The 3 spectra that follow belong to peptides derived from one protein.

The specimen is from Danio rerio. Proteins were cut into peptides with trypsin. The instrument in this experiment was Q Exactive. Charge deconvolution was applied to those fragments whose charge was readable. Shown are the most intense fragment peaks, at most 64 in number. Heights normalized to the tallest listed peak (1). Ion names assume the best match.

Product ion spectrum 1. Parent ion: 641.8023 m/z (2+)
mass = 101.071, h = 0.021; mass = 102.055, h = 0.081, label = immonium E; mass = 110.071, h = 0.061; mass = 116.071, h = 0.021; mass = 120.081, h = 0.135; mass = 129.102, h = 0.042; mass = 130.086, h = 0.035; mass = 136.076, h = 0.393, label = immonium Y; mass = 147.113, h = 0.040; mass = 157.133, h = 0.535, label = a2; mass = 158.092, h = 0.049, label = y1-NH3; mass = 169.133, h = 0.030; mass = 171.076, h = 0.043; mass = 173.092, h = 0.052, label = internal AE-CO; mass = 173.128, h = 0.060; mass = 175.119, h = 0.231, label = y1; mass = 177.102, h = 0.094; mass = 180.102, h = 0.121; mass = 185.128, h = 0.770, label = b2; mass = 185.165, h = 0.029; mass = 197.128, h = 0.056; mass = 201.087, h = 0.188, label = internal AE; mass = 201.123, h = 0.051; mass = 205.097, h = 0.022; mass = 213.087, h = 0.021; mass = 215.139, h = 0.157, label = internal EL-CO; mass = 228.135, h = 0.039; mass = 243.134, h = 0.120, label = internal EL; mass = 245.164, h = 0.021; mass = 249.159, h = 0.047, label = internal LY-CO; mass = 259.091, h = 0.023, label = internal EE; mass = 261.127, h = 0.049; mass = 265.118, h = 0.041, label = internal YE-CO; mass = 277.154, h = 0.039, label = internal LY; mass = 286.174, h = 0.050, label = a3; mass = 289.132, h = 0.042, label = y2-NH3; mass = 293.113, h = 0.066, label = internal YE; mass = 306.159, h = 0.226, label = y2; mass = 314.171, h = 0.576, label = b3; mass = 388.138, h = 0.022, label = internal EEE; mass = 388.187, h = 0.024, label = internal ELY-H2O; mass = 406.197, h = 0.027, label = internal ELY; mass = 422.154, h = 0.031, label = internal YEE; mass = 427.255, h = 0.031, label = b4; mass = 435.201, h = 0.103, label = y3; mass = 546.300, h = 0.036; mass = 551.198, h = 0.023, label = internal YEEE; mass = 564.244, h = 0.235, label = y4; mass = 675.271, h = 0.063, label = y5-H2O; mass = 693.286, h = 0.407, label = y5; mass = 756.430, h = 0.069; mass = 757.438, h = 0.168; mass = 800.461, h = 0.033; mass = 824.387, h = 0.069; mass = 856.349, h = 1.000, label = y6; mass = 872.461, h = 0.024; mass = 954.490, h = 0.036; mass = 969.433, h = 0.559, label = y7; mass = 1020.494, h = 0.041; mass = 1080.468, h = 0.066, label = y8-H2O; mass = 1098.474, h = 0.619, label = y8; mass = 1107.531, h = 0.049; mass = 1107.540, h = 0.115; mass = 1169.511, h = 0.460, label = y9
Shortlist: {"IAELYEEEMR": "99%"}

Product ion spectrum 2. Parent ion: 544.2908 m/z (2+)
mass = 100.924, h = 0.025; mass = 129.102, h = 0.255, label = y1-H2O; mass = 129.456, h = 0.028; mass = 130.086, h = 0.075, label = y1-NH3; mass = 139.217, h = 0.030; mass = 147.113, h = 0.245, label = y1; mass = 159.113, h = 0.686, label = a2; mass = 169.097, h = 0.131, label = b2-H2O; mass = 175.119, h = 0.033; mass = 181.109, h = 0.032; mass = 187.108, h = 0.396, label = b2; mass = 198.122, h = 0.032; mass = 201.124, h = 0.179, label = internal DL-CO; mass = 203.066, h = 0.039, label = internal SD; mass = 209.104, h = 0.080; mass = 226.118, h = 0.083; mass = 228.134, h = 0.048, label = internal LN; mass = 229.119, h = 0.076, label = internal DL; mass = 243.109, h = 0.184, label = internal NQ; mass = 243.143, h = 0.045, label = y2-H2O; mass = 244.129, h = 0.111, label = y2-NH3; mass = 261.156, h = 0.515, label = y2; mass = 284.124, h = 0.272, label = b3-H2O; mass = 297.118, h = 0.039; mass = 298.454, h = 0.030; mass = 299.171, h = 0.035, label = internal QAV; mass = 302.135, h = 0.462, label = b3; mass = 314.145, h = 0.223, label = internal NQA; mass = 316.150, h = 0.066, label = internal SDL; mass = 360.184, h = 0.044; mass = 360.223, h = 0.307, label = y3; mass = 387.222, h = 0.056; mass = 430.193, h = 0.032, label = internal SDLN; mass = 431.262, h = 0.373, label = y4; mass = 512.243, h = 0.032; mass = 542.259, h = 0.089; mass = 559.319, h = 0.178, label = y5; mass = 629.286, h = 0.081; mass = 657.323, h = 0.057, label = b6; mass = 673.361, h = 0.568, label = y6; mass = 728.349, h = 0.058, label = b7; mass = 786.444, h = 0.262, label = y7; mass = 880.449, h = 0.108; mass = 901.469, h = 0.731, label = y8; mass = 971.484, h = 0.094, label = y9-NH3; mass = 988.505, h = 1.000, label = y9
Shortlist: {"VSDLNQAVNK": "99%"}

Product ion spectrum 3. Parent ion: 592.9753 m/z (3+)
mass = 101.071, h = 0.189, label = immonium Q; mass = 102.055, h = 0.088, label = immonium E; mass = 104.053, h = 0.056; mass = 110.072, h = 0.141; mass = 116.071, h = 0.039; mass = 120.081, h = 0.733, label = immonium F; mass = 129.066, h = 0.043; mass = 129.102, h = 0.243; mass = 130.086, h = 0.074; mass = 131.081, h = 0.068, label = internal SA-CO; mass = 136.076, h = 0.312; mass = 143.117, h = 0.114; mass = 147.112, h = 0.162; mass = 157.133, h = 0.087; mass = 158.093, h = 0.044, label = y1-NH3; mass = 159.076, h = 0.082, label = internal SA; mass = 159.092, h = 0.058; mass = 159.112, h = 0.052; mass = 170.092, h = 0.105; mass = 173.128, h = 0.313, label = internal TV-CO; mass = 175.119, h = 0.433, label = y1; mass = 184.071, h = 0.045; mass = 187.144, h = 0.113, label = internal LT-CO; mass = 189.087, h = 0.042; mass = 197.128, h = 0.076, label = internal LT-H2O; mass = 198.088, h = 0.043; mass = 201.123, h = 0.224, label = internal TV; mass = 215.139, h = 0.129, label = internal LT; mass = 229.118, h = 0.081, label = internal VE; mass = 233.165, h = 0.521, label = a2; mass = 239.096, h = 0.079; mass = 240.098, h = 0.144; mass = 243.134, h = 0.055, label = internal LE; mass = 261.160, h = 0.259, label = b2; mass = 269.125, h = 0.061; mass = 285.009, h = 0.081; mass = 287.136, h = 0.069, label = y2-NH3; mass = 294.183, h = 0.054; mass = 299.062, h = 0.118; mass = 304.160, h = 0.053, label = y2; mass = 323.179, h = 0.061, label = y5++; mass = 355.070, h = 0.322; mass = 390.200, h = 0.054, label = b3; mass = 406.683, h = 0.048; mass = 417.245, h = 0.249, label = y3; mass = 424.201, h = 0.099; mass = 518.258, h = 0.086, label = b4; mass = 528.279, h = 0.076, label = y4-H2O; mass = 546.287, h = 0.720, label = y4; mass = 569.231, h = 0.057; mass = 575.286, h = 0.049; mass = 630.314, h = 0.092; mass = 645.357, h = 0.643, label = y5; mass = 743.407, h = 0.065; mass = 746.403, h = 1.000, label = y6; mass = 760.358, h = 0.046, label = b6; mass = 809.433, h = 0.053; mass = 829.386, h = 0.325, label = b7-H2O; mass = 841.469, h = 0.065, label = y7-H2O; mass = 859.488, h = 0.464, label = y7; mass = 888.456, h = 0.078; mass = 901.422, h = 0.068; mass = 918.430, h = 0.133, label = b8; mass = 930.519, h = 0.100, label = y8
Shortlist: {"FLEQQNSALTVEIER": "99%"}

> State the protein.
Desmin (desma, F1R8W3).

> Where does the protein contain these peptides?
FLEQQNSALTVEIER (122-136), IAELYEEEMR (145-154), VSDLNQAVNK (294-303).

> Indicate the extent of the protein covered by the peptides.
The peptides cover 35 of the 488 residues, i.e. 7%.